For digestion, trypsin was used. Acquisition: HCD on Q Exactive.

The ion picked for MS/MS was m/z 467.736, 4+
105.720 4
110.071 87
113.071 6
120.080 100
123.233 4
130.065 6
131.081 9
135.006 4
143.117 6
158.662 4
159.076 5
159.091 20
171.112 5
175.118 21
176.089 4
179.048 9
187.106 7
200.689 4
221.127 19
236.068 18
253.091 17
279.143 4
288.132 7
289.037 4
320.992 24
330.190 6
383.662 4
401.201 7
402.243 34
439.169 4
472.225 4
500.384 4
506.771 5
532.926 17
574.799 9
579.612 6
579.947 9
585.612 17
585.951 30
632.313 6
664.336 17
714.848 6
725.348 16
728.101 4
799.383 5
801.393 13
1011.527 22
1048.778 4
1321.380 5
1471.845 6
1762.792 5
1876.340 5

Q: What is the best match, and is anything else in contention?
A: IGTFWDHPLHFDINR (confidence 0.99)

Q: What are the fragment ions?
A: imm. F at 120.080, imm. H at 110.071, y(3) at 402.243, y(14)+++ isotope at 585.951, y(8) at 1011.527, y(1) at 175.118, imm. W at 159.091, y(14)+++ at 585.612, int DH at 253.091, y(12)+++ at 532.926, y(5) at 664.336, y(11)++ at 725.348, y(6) at 801.393, y(9)++ at 574.799, int GT-CO at 131.081, y(6)++ at 401.201, y(10)++ at 632.313, a(2) at 143.117, int GT at 159.076, b(2) at 171.112, int WDH at 439.169

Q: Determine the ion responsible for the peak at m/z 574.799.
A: You are looking at y(9)++ at m/z 574.799, which corresponds to the last 9 residues (HPLHFDINR), charge 2+.

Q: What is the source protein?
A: BMA-RME-1, isoform b (Bma-rme-1, A0A1I9G8A8), residues 263 to 277.

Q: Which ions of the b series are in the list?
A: b2.